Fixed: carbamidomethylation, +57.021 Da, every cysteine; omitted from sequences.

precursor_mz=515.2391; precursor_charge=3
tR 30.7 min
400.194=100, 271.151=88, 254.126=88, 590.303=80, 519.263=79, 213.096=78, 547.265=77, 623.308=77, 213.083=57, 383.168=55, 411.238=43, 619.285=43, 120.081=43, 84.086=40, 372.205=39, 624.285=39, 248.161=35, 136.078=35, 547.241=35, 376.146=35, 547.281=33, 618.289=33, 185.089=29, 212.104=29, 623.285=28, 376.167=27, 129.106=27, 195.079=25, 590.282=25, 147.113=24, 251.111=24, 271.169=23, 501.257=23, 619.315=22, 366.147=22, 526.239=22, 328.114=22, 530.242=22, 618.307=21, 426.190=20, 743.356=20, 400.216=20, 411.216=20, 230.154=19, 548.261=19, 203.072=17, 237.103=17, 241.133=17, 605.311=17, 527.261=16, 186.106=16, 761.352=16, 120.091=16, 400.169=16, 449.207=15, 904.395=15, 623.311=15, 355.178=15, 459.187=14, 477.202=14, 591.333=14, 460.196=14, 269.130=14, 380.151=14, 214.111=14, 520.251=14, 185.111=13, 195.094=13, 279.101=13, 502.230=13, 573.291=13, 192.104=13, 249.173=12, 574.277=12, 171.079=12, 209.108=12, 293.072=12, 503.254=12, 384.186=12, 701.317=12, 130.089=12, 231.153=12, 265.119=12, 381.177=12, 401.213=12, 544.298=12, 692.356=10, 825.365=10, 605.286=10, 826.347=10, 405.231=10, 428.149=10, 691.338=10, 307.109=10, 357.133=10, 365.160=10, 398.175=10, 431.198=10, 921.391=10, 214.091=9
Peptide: NREFATSDPDYTK
Confidence: 99%
Other possibilities: -
Chemical formula: C66H98N18O25
Calculated monoisotopic mass: 1542.6951 Da
Precursor error: +0.3 ppm
Share of listed intensity explained: 37%
Taxon: Helicobacter pylori
Order taken from the database: N1-R2, S7-D8, P9-D10
Fragment matches:
* 147.113 = y1
* 248.161 = y2
* 411.216 = y3
* 623.308 = y5
* 825.365 = y7
* 271.151 = b2
* 136.078 = b2 2+
* 400.194 = b3
* 547.265 = b4
* 618.307 = b5
* 921.391 = b8
* 230.154 = y2-H2O
* 605.286 = y5-H2O
* 254.126 = b2-NH3
* 383.168 = b3-NH3
* 530.242 = b4-NH3
* 904.395 = b8-NH3
* 372.205 = a3
* 590.303 = a5
* 328.114 = int(DPD)
* 477.202 = int(PDYT)
* 120.081 = immonium F

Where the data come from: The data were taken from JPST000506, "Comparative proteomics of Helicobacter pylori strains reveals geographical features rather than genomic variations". Conditions of this sample: organism: Helicobacter pylori. The peptides come from proteins digested with trypsin.